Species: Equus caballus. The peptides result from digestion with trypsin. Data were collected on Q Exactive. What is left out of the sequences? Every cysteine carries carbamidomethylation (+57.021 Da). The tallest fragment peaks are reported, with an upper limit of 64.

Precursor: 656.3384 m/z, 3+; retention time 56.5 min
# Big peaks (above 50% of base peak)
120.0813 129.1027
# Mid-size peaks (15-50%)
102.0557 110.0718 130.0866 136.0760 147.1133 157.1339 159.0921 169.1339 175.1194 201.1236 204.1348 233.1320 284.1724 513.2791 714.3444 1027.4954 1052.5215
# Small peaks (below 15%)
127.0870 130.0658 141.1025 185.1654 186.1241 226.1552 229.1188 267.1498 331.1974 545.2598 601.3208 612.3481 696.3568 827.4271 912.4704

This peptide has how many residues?
Residues: 16.

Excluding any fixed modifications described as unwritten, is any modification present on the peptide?
None to report.

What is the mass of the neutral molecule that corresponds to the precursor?
Computed: 1965.993 Da. Method: (m/z − 1.00728) × 3.

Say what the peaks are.
mz,ion
147.11,y1 +K
284.17,y2 +H
513.28,y4 +TQ
612.35,y5 +V
912.47,y7 +WN
1027.50,y8 +D
714.34,b6
827.43,b7 +I
129.10,y1-H2O
130.09,y1-NH3
102.06,imm E
110.07,imm H
159.09,imm W

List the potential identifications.
KNDIENILDWNVTQHK [99%]

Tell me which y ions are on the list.
y1, y2, y4, y5, y7 and y8.

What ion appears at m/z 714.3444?
m/z 714.3444 represents b6, namely the first 6 residues (KNDIEN), charge 1+.

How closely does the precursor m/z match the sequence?
By calculation the m/z is 656.3376, which means an error of +1.3 ppm.

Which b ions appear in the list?
b6 and b7.